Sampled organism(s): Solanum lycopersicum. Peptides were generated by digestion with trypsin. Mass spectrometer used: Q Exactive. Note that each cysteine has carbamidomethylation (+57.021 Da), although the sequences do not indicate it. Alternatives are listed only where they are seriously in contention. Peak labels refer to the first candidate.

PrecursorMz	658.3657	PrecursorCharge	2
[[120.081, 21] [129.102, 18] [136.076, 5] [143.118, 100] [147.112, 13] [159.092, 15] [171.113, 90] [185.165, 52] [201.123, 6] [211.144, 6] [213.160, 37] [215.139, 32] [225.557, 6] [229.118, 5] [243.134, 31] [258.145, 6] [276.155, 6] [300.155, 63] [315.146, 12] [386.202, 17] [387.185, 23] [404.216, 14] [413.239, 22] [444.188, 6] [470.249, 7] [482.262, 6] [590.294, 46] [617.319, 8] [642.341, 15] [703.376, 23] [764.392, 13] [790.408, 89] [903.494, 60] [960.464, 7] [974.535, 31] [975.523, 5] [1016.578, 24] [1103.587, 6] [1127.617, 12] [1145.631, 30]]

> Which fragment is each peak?
y1 = 147.11; y2 = 276.16; y3 = 404.22; y4 = 590.29; y5 = 703.38; y6 = 790.41; y7 = 903.49; y8 = 1016.58; b2 = 171.11; b3 = 300.16; b4 = 413.24; y1-H2O = 129.10; y2-H2O = 258.15; y3-H2O = 386.20; y3-NH3 = 387.19; y9-H2O = 1127.62; a2 = 143.12; LS internal = 201.12; EL-CO internal = 215.14; VE internal = 229.12; EL internal = 243.13; WQ internal = 315.15; WQE internal = 444.19; immonium W = 159.09

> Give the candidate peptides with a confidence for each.
AVELLSLWQEK (99%)